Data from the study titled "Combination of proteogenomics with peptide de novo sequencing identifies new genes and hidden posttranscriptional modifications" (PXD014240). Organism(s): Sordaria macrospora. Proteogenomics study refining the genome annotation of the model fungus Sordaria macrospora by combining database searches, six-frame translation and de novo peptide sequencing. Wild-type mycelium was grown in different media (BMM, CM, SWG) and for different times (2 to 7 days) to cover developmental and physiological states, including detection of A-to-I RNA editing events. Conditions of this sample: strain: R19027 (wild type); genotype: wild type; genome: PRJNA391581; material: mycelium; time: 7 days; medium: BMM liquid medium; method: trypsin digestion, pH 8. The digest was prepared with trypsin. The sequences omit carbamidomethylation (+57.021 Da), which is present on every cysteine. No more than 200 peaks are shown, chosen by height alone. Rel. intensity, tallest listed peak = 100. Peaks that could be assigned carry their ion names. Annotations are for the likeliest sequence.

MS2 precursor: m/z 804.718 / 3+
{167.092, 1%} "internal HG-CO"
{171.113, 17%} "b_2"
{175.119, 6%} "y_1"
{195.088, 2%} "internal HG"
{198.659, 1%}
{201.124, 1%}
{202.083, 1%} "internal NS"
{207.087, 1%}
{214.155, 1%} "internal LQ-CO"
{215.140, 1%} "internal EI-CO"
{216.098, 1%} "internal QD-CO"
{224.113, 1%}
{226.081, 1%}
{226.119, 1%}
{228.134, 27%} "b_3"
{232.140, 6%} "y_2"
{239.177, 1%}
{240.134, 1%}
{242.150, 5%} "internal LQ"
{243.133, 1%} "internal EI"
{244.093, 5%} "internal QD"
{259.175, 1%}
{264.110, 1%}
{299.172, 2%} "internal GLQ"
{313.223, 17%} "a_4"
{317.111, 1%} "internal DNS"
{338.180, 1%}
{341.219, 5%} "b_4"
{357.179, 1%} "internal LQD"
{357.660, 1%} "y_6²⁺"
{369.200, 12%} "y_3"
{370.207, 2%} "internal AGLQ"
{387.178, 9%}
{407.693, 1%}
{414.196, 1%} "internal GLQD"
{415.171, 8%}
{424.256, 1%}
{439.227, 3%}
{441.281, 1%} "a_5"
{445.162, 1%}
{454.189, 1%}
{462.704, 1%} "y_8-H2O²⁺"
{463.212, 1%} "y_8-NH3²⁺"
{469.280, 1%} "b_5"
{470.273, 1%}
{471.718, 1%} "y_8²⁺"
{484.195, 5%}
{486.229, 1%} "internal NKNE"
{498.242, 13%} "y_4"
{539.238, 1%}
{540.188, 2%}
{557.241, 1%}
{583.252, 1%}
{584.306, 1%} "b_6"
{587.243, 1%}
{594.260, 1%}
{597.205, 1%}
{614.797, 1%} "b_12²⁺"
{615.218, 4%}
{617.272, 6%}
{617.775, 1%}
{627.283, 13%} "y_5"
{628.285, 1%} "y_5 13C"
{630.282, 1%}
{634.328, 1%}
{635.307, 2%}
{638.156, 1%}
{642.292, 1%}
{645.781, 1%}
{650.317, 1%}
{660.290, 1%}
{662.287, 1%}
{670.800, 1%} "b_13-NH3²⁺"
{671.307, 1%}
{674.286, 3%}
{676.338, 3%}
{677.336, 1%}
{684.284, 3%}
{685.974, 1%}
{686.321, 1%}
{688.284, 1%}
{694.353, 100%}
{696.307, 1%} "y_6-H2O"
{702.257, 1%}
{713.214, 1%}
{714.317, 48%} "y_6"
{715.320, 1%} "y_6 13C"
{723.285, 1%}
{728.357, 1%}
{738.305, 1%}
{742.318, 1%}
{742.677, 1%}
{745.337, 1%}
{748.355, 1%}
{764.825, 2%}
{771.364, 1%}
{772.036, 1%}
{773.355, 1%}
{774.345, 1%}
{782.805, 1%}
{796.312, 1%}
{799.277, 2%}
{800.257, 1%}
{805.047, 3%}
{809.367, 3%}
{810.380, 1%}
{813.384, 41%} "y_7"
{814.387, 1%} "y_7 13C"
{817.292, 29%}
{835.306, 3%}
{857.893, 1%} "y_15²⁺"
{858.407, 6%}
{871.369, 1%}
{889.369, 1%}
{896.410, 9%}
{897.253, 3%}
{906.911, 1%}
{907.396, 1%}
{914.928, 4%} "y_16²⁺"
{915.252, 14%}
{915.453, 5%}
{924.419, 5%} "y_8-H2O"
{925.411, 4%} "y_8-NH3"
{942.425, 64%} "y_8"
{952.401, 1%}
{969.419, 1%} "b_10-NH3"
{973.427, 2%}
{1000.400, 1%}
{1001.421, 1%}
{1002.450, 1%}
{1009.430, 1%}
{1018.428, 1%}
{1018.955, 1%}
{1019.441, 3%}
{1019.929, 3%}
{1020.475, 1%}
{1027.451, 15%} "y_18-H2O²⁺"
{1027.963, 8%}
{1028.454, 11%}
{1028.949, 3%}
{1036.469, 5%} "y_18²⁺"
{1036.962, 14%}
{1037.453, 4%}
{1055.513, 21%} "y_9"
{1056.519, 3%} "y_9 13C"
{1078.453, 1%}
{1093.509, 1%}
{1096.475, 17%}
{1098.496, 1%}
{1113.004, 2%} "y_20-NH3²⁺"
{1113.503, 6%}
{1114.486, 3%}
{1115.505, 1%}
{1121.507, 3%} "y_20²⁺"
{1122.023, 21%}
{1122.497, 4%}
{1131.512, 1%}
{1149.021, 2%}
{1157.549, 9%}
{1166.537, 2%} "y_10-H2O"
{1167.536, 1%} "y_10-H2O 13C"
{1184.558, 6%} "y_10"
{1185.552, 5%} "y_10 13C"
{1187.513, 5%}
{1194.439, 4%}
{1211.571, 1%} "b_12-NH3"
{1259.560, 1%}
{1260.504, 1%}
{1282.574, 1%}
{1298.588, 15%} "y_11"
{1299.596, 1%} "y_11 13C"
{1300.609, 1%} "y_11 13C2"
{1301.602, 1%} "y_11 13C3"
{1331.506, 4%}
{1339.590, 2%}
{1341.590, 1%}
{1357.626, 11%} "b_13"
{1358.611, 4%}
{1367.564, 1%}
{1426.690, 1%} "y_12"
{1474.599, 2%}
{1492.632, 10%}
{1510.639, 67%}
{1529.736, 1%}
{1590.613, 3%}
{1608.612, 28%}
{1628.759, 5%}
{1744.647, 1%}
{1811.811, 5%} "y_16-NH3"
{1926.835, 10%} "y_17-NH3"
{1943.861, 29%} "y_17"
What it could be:
#1 VAGLQDNSSNKNEIEVSEEHGR - 0.99
Mods: none | Calculated monoisotopic mass: 2411.1313 Da | Cleavages seen: 18 of 21 | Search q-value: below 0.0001 | Protein match: Exocyst complex component Sec10 (SMACR_02777, A0A8S9A1X8) | Residues: 527-548 | Species: Sordaria macrospora | Measured neutral mass: 2411.132 Da | Order taken from the database: V1-A2, S8-N10